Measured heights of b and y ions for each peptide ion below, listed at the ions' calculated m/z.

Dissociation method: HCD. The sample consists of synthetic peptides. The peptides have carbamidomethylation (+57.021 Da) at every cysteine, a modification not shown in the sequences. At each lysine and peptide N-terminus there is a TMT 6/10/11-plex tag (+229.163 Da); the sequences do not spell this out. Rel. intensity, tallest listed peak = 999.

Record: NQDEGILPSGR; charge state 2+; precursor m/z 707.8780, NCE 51
175.119	669	y1
232.140	170	y2
319.172	80	y3
344.213	589	b1
416.225	450	y4
472.272	290	b2
529.309	130	y5
587.299	999	b3
642.393	20	y6
699.415	120	y7
716.341	490	b4
773.363	699	b5
828.457	100	y8
886.447	40	b6
943.484	10	y9

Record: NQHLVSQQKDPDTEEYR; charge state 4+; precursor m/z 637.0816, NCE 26
175.119	244	y1
305.169	999	b3 2+
338.182	189	y2
344.213	78	b1
361.711	577	b4 2+
411.245	189	b5 2+
454.761	44	b6 2+
467.225	55	y3
472.272	544	b2
507.968	33	b9 3+
546.311	122	b10 3+
582.820	22	b8 2+
596.267	44	y4
609.331	733	b3
691.344	144	y9 2+
697.315	266	y5
722.415	89	b4
755.373	133	y10 2+
791.069	22	b16 3+
812.342	33	y6
819.402	144	y11 2+
821.483	22	b5
862.918	677	y12 2+
909.395	644	y7
912.452	511	y13 2+
968.994	133	y14 2+
1024.422	44	y8

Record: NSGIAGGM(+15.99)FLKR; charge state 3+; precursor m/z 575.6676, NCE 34
175.119	999	y1
266.692	85	y2 2+
323.234	149	y3 2+
344.213	638	b1
396.768	361	y4 2+
431.245	319	b2
488.267	531	b3
527.307	149	y7 2+
562.826	255	y8 2+
601.351	786	b4
647.879	213	y10 2+
672.388	468	b5
691.395	340	y11 2+
729.409	234	b6
775.942	446	b11 2+
786.431	978	b7
933.466	128	b8
1080.535	85	b9

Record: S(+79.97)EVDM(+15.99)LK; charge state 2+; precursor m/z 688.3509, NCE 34
376.276	999	y1
397.169	539	b1
489.360	370	y2
526.211	140	b2
625.280	250	b3
636.395	400	y3
740.307	410	b4
751.422	140	y4
850.491	70	y5
887.342	20	b5
979.533	70	y6
1000.426	20	b6

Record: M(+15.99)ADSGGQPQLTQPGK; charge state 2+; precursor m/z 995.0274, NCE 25
376.276	70	y1
377.206	60	b1
433.297	20	y2
448.243	40	b2
530.350	999	y3
549.329	10	y8 2+
563.270	270	b3
650.302	40	b4
658.409	160	y4
707.323	30	b5
759.456	160	y5
764.345	30	b6
872.540	70	y6
892.403	400	b7
1097.652	380	y8
1117.515	40	b9
1225.710	20	y9
1230.599	60	b10
1282.732	20	y10
1331.646	60	b11
1339.753	30	y11
1426.785	150	y12
1459.705	170	b12
1541.812	20	y13

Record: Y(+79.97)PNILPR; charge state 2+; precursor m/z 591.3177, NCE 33
175.119	220	y1
272.172	999	y2
385.256	320	y3
473.200	400	b1
498.340	50	y4
684.296	230	b3
709.436	300	y6
797.380	360	b4
910.464	529	b5

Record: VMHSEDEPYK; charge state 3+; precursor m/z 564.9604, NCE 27
299.173	95	b3 2+
318.700	547	y3 2+
342.689	119	b4 2+
376.276	166	y1
407.210	190	b5 2+
460.279	48	b2
464.723	642	b6 2+
529.245	999	b7 2+
539.339	190	y2
577.771	119	b8 2+
597.338	119	b3
636.392	738	y3
765.434	71	y4
880.461	95	y5
928.440	48	b6
1057.482	119	b7